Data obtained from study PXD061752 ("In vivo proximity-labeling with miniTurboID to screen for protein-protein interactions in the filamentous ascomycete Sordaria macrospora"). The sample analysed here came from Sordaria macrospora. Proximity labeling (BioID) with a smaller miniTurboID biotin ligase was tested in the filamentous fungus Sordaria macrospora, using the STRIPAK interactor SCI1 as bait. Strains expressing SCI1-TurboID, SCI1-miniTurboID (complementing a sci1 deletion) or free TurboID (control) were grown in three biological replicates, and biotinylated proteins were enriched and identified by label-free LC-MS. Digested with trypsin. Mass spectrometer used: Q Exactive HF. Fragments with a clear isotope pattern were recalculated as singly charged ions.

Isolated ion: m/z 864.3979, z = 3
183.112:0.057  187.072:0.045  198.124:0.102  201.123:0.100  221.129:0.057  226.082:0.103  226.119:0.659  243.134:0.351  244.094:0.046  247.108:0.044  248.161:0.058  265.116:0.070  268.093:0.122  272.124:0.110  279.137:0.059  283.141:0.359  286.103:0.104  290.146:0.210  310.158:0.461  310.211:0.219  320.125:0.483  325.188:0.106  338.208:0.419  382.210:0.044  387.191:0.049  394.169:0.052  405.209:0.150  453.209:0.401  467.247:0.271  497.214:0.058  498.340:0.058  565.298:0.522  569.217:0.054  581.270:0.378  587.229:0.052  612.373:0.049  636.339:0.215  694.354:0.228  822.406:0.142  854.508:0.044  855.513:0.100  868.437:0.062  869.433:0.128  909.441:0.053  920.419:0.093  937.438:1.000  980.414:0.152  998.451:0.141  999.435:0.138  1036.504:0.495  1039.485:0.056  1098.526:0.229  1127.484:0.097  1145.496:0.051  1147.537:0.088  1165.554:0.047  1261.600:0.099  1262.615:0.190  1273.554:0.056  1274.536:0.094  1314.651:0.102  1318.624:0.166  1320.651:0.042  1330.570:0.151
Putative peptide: VGDPFHDETFQGPQVS(fo)QLQYDR
Confidence: 90%
Modified residues: formylation on S16
Theoretical neutral mass: 2590.1724 Da
Mass error: -0.2 ppm
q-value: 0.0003
Source protein: Aldehyde dehydrogenase (SMACR_08869, A0A8S8ZEQ2)
Location: 329-350
Taxon: Sordaria macrospora
Neutral mass: 2590.172 Da
Residues the ladder does not order: V1-D3, P4-F10, P13-Q14, D21-R22
Identified fragments:
- 290.15: y2
- 453.21: y3
- 581.27: y4
- 694.35: y5
- 822.41: y6
- 937.44: y7
- 1036.50: y8
- 1261.60: y10
- 1318.62: y11
- 272.12: b3
- 1145.50: b10
- 1273.55: b11
- 1330.57: b12
- 920.42: y7-NH3
- 1147.54: y9-NH3
- 980.41: b9-H2O
- 1127.48: b10-H2O
- 283.14: internal QGP
- 325.19: internal PQV
- 382.21: internal GPQV
- 497.21: internal DPFH